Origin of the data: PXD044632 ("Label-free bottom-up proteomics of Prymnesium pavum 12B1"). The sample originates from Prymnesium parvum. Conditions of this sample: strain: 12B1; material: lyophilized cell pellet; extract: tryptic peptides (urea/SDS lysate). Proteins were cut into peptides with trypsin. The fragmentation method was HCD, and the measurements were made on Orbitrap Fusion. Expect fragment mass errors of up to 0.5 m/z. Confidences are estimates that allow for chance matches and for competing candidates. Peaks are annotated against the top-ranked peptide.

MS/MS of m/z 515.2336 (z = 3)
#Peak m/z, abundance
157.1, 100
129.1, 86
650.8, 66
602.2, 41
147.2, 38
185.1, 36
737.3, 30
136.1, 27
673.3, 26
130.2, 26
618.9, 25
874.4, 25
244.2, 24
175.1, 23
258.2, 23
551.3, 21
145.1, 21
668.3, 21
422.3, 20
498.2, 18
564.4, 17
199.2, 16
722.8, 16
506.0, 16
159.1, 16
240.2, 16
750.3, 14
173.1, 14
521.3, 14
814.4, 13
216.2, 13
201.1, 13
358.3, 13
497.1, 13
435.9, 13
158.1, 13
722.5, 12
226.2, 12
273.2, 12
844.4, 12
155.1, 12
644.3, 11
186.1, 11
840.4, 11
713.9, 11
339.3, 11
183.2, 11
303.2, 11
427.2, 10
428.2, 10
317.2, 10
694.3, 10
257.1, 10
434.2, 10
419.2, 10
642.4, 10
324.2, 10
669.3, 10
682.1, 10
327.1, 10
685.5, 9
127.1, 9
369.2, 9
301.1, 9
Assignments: 147.2 is y_1, 422.3 is y_3, 551.3 is y_4, 737.3 is y_5, 874.4 is y_6, 602.2 is y_9^2+, 650.8 is y_10^2+, 694.3 is y_11^2+, 722.8 is y_12^2+, 157.1 is b_2, 244.2 is b_3, 258.2 is y_2-NH3, 216.2 is a_3, 129.1 is a_2 or y_1-H2O, 159.1 is imm. W
Match: VGSPSNQHWEM(ox)QK [very strong]
Modifications: oxidation on M11; Elemental formula: C65H98N20O22S; Calculated monoisotopic mass: 1542.6885 Da; Precursor mass error: -6.2 ppm; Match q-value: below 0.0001